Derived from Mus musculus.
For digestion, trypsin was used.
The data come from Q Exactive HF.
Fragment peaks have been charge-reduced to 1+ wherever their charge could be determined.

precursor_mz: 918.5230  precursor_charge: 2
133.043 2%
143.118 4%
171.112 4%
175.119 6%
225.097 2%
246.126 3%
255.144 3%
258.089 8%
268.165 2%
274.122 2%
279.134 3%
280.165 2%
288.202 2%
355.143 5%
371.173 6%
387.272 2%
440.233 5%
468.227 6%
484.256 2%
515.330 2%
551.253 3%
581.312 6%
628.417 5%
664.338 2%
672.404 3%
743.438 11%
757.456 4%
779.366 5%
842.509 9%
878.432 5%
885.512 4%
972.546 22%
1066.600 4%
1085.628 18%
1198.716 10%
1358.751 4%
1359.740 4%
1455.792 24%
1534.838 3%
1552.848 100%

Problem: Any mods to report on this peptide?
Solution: Yes. To report: carbamidomethylation on C6.

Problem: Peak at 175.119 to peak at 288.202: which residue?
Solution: Observed difference: 113.083. Matching residue: leucine or isoleucine (L/I). Residue mass: 113.084.

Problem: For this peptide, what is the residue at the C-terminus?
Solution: Arginine, symbol R.

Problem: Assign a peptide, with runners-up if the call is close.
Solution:
  GLLPPC(cam)IISQELQVLR	99%

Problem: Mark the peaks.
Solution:
m/z 133.043: immonium C(cam)
m/z 143.118: a2
m/z 171.112: b2
m/z 175.119: y1
m/z 246.126: internal C(cam)I-CO
m/z 258.089: internal PC(cam)
m/z 274.122: internal C(cam)I
m/z 288.202: y2
m/z 355.143: internal PPC(cam)
m/z 371.173: internal PC(cam)I
m/z 387.272: y3
m/z 468.227: internal LPPC(cam)
m/z 484.256: internal PC(cam)II
m/z 515.330: y4
m/z 581.312: internal PPC(cam)II
m/z 628.417: y5
m/z 757.456: y6
m/z 885.512: y7
m/z 972.546: y8
m/z 1085.628: y9
m/z 1198.716: y10
m/z 1358.751: y11
m/z 1455.792: y12
m/z 1534.838: y13-H2O
m/z 1552.848: y13

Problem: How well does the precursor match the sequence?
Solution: The error is -1.3 ppm relative to the theoretical m/z of 918.5242.

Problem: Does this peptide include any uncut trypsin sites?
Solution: Zero.

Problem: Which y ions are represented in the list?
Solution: y1, y2, y3, y4, y5, y6, y7, y8, y9, y10, y11, y12 and y13.